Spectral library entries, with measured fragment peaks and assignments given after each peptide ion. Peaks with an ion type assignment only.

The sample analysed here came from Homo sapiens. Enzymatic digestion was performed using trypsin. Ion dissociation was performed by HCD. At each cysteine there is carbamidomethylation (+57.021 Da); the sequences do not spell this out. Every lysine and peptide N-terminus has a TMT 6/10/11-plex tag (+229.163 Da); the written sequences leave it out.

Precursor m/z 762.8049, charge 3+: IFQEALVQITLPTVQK
101.071;33 [Q immonium]
102.055;9 [E immonium]
120.081;47 [F immonium]
228.134;10 [internal-VQ]
230.170;100 [cleaved tag]
343.254;13 [b1]
376.275;35 [y1]
504.334;36 [y2]
603.402;9 [y3]
747.424;27 [b4]
783.491;8 [y5-H2O]
801.503;89 [y5]
818.462;56 [b5]
914.587;13 [y6]
931.544;66 [b6]
1030.611;22 [b7]
1031.612;25 [b7+i]
Confidence: 99%

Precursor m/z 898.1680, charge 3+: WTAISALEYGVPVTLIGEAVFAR
136.076;67 [Y immonium]
169.134;15 [internal-VP-CO]
197.129;17 [internal-VP]
230.170;16 [cleaved tag]
298.176;27 [internal-PVT]
411.260;14 [internal-PVTL]
588.336;15 [b3]
701.418;16 [b4]
749.393;33 [y7]
788.450;31 [b5]
859.487;51 [b6]
862.477;29 [y8]
972.571;12 [b7]
975.564;16 [y9]
1076.607;18 [y10]
1101.613;31 [b8]
1272.735;100 [y12]
1321.697;15 [b10]
Confidence: 99%